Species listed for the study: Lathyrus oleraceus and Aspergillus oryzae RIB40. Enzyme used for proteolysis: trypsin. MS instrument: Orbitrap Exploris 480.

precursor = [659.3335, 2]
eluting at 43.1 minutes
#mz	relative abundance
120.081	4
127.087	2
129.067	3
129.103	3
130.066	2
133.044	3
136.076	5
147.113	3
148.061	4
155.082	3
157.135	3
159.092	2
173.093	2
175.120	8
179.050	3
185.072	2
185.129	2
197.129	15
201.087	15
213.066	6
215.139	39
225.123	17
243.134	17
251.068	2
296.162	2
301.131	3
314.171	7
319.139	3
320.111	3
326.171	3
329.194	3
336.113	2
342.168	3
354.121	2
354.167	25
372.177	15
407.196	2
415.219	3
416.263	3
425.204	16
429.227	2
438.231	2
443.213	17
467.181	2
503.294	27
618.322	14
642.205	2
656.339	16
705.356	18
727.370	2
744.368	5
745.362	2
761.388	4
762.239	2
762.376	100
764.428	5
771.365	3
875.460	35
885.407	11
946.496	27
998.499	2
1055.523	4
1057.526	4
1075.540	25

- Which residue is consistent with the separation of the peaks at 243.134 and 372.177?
  The observed gap, 129.043, agrees with the residue mass of glutamate (E), 129.043.

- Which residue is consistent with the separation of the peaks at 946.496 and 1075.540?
  The residue matching the gap of 129.044 is glutamate (E), residue mass 129.043.

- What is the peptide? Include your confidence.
  EIEALGSN(deam)SGALR - 99%

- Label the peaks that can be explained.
  129.067	internal GA
157.135	internal AL-CO
173.093	internal EA-CO
175.120	y1
185.129	internal AL
201.087	internal EA
215.139	a2
225.123	b2-H2O
243.134	b2
296.162	internal IEA-H2O
314.171	internal IEA
354.167	b3-H2O
372.177	b3
415.219	a4
416.263	y4
425.204	b4-H2O
429.227	y9-H2O^2
438.231	y9^2
443.213	b4
503.294	y5
618.322	y6
705.356	y7
744.368	y8-H2O
762.376	y8
875.460	y9
946.496	y10
1057.526	y11-H2O
1075.540	y11

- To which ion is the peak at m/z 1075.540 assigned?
  m/z: 1075.540 | Ion: y11 | Description: the last 11 residues (EALGSNSGALR), charge 1+

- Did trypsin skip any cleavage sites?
  No missed sites.